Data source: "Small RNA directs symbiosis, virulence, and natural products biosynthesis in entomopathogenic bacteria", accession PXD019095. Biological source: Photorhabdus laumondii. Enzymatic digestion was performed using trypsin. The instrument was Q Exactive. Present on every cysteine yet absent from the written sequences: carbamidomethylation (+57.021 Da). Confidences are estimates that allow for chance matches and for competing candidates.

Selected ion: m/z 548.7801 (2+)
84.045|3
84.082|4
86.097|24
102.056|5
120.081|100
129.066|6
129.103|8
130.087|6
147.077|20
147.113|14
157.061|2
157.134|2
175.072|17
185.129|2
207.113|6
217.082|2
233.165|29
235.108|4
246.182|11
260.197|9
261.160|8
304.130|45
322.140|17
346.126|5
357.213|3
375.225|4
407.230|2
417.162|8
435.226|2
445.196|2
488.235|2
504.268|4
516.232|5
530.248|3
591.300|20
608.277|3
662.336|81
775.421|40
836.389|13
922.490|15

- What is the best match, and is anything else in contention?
  SSFIASEEVK
Confidence: 99%
Could also be: nothing close

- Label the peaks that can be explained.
  E-H2O immonium = 84.045 | K-NH3 immonium = 84.082 | L/I immonium = 86.097 | E immonium = 102.056 | F immonium = 120.081 | y1-H2O = 129.103 | y1-NH3 = 130.087 | a2 = 147.077 | y1 = 147.113 | b2-H2O = 157.061 | internal-IA-CO = 157.134 | b2 = 175.072 | internal-IA = 185.129 | internal-SF-CO = 207.113 | internal-SE = 217.082 | internal-FI-CO = 233.165 | internal-SF = 235.108 | y2 = 246.182 | internal-FI = 261.160 | b3-H2O = 304.130 | b3 = 322.140 | internal-SEE = 346.126 | y3-H2O = 357.213 | y3 = 375.225 | a4 = 407.230 | internal-ASEE = 417.162 | b4 = 435.226 | internal-SEEV = 445.196 | y4 = 504.268 | y5 = 591.300 | y6 = 662.336 | y7 = 775.421 | y8 = 922.490

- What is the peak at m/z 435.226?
  The signal at m/z 435.226 corresponds to b4, namely the first 4 residues (SSFI), charge 1+.

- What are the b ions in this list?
  b2, b3 and b4.